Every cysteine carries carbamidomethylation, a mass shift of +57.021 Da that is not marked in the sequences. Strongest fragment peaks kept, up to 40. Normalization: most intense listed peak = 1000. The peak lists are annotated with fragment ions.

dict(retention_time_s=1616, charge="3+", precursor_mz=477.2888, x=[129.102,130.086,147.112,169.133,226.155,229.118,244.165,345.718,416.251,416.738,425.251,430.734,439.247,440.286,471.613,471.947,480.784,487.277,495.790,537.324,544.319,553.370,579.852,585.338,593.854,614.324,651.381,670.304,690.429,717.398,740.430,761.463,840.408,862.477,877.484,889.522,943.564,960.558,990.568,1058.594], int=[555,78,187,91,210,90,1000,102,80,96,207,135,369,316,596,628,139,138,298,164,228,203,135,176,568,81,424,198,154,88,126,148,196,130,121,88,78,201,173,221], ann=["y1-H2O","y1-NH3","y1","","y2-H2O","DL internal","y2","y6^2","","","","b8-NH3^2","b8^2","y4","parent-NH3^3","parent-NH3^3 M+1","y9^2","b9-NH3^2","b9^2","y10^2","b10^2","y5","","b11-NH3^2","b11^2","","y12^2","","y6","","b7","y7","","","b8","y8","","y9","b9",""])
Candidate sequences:
1) KDLLAQAHLPVPK, very high
PTMs: none
Monoisotopic mass: 1428.8453 Da
Error: -0.5 ppm

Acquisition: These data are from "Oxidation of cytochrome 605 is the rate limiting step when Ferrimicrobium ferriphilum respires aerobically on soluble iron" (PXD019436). The material is from Ferrimicrobium acidiphilum DSM 19497. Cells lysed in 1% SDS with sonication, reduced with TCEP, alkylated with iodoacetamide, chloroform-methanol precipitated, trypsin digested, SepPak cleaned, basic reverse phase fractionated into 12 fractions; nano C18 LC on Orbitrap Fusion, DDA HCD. Conditions of this sample: strain: DSM 19497; material: cells. The digestion used trypsin. Peptides were fragmented with HCD and the spectra were recorded on Orbitrap Fusion.